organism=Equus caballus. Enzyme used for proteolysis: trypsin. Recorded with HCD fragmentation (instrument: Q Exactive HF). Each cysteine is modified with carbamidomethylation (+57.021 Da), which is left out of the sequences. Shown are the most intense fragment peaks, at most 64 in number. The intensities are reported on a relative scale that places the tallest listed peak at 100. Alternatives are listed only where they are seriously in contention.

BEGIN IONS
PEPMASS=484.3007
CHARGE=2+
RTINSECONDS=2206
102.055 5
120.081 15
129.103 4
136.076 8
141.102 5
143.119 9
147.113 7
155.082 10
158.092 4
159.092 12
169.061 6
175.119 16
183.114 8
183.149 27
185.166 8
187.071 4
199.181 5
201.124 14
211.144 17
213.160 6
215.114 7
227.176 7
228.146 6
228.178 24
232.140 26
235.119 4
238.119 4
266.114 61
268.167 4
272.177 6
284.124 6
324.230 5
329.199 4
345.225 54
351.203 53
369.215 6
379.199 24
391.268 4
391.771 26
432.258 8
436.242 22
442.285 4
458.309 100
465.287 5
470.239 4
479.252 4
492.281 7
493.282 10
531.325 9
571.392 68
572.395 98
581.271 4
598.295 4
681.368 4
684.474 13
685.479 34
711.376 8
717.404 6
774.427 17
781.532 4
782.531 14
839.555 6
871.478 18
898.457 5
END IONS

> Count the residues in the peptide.
Its length is 9 residues.

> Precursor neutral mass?
Evaluating 2 × (m/z − 1.00728) gives 966.587 Da.

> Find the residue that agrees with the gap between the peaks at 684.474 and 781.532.
The gap amounts to 97.058; the matching residue is proline (P) at residue mass 97.053.

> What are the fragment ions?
[(175.12, "y1"), (232.14, "y2"), (345.23, "y3"), (458.31, "y4"), (571.39, "y5"), (684.47, "y6"), (781.53, "y7"), (391.27, "y7(2+)"), (187.07, "b2"), (284.12, "b3"), (158.09, "y1-NH3"), (215.11, "y2-NH3"), (169.06, "b2-H2O"), (266.11, "b3-H2O"), (379.20, "b4-H2O"), (492.28, "b5-H2O"), (102.06, "a1"), (155.08, "internal GP"), (183.15, "internal PL-CO"), (199.18, "internal LL-CO"), (211.14, "internal PL"), (227.18, "internal LL"), (268.17, "internal GPL"), (324.23, "internal PLL")]

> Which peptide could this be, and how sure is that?
EGPLLILGR
Certainty: confident